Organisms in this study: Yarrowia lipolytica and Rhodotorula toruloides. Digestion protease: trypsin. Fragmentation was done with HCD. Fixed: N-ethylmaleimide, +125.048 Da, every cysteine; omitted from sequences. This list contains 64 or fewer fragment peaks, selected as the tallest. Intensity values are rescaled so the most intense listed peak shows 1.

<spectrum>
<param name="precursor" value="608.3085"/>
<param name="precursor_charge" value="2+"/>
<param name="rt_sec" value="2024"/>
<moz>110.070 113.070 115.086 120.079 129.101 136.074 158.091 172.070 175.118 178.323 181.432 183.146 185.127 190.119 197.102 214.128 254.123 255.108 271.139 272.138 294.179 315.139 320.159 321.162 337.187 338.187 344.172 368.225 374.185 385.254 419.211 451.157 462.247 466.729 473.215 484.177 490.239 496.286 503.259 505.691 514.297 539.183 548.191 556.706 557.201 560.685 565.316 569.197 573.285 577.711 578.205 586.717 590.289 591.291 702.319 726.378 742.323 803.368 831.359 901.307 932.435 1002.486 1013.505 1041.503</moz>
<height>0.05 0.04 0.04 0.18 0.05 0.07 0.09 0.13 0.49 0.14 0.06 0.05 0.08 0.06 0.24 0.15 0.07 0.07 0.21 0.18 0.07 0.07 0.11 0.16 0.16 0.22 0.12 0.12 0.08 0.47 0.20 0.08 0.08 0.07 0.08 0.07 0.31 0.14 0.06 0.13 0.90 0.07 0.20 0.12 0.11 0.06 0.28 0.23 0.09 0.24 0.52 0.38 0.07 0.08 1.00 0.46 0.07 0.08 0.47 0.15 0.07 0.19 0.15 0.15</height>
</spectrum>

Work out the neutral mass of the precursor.
1214.602 Da. Working: subtract the proton mass 1.00728 from the m/z, then multiply by 2.

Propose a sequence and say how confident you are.
1. GRFEPDEPIR (confident)

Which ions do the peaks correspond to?
175.118 (y1), 385.254 (y3), 514.297 (y4), 726.378 (y6), 1002.486 (y8), 214.128 (b2), 490.239 (b4), 702.319 (b6), 831.359 (b7), 1041.503 (b9), 158.091 (y1-NH3), 368.225 (y3-NH3), 496.286 (y4-H2O), 419.211 (y7-H2O++), 197.102 (b2-NH3), 344.172 (b3-NH3), 473.215 (b4-NH3), 462.247 (a4), 803.368 (a7), 1013.505 (a9), 120.079 (immonium F)

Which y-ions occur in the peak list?
y1, y3, y4, y6 and y8.

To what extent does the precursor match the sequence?
m/z calculated: 608.3095. Resulting error: -1.6 ppm.

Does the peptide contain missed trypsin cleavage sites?
1: after R2.

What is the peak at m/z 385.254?
m/z 385.254 represents y3, namely the last 3 residues (PIR), charge 1+.